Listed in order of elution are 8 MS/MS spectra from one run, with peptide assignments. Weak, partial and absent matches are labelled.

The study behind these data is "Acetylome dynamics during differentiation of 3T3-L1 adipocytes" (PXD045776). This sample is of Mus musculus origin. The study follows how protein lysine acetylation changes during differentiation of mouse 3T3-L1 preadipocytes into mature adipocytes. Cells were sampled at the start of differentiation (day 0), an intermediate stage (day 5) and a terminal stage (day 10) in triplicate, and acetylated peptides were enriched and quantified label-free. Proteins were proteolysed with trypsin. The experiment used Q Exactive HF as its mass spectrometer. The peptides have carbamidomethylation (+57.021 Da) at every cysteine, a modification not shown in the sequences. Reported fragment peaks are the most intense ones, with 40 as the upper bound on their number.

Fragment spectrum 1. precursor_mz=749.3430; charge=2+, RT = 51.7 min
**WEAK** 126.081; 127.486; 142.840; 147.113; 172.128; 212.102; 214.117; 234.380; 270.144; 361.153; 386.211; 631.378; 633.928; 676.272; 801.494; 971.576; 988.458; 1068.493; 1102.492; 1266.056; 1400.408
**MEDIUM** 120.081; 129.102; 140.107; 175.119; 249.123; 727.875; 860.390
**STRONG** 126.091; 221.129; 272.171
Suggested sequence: TFFNQK[+56.0262]CEDPR - fairly confident, 90%
Molecular formula: C65H96N18O21S
Theoretical neutral mass: 1496.6718 Da
Intensity explained: 53%
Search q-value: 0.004
Assignments: [(120.081, "immonium F"), (175.119, "y1"), (221.129, "a2"), (249.123, "b2"), (272.171, "y2"), (676.272, "y5"), (860.390, "y6"), (988.458, "y7"), (1102.492, "y8")]

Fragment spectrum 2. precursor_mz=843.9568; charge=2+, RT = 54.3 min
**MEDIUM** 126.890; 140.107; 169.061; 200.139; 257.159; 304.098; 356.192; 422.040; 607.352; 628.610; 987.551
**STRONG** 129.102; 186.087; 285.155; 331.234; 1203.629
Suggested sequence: ANVAKPGLVDDFEK[+56.0262]K - tentative, 40%
Assignments: [(129.102, "y1-18"), (169.061, "b2-17"), (186.087, "b2"), (200.139, "int AK"), (257.159, "a3"), (285.155, "b3"), (331.234, "y2"), (356.192, "b4"), (607.352, "y4"), (1203.629, "y10")]

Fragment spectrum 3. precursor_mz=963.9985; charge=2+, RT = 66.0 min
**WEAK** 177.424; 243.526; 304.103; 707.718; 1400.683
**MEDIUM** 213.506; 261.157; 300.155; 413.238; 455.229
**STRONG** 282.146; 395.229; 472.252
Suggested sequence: EK[+42.0106]LIASVADDEAAVPNNK at M+1 - fairly confident, 85%
Molecular formula: C82H136N22O31
Theoretical neutral mass: 1924.9742 Da
Intensity explained: 81%
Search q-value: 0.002
Assignments: [(261.157, "y2"), (282.146, "b2-18"), (300.155, "b2"), (395.229, "b3-18"), (413.238, "b3"), (455.229, "y4-17"), (472.252, "y4"), (1400.683, "y14")]

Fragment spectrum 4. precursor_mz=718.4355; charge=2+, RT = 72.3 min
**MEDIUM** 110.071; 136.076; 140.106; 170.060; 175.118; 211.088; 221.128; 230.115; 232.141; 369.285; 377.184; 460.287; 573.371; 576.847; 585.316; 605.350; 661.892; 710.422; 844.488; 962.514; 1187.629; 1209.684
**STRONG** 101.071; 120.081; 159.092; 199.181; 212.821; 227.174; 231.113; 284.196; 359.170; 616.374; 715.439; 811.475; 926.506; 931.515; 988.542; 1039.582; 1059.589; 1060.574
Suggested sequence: ILGLLDTHLK[+56.0262]TR - fairly confident, 85%
Molecular formula: C65H114N18O18
Theoretical neutral mass: 1434.8558 Da
Intensity explained: 37%
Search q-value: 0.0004
Assignments: [(110.071, "immonium H"), (175.118, "y1"), (199.181, "a2"), (227.174, "b2"), (284.196, "b3"), (460.287, "y3"), (573.371, "y4"), (605.350, "y10(2+)"), (661.892, "y11(2+)"), (710.422, "y5"), (811.475, "y6"), (926.506, "y7"), (1039.582, "y8"), (1209.684, "y10")]

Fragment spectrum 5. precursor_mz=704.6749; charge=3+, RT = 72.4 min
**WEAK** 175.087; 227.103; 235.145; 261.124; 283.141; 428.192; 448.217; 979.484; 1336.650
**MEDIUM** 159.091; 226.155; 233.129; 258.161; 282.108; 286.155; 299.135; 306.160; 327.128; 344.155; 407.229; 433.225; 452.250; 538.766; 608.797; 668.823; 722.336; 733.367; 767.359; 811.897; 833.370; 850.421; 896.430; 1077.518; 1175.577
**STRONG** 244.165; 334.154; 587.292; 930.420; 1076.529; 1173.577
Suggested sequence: K[+56.0262]LQEM[+15.9949]SSKTDSATDTTAPK at M+1 - doubtful, 25%; alternatively KLQEM[+15.9949]SSK[+56.0262]TDSATDTTAPK at M+1 - doubtful, 10%
Assignments (best match): [(226.155, "y2-18"), (244.165, "y2"), (733.367, "y7")]

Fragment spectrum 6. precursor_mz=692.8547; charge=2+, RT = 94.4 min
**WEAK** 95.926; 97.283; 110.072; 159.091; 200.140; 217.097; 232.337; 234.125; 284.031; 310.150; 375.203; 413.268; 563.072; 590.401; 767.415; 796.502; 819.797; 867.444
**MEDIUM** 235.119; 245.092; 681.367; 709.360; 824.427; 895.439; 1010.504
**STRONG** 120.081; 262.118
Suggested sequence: FNIWGGSLSLGHP - fairly confident, 90%
Molecular formula: C65H93N17O17
Theoretical neutral mass: 1383.6935 Da
Intensity explained: 65%
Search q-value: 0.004
Assignments: [(110.072, "immonium H"), (120.081, "immonium F"), (159.091, "immonium W"), (234.125, "a2"), (235.119, "y2-18"), (245.092, "b2-17"), (262.118, "b2"), (310.150, "y3"), (375.203, "b3"), (824.427, "y9"), (1010.504, "y10")]

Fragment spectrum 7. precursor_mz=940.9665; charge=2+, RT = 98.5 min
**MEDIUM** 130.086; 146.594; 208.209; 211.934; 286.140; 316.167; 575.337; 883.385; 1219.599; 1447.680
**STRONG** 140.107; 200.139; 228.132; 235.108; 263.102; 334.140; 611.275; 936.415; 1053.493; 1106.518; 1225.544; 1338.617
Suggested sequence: DFAVDIIK[+42.0106]STHDYWK at M+1 - fairly confident, 90%
Molecular formula: C88H126N20O26
Theoretical neutral mass: 1878.9152 Da
Intensity explained: 54%
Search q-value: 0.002
Assignments: [(130.086, "y1-17"), (235.108, "a2"), (263.102, "b2"), (286.140, "int AVD"), (316.167, "y2-17"), (334.140, "b3"), (611.275, "y4"), (936.415, "y7"), (1106.518, "y8"), (1219.599, "y9")]

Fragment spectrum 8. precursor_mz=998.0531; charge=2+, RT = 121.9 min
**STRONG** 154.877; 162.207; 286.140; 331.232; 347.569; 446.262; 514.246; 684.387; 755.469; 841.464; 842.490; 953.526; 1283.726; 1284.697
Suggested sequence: DGLLDVVEALQSPLVDK[+56.0262]K - tentative, 40%
Assignments: [(286.140, "b3"), (331.232, "y2"), (446.262, "y3"), (514.246, "b5"), (755.469, "y6"), (842.490, "y7"), (953.526, "y8-17"), (1283.726, "y11")]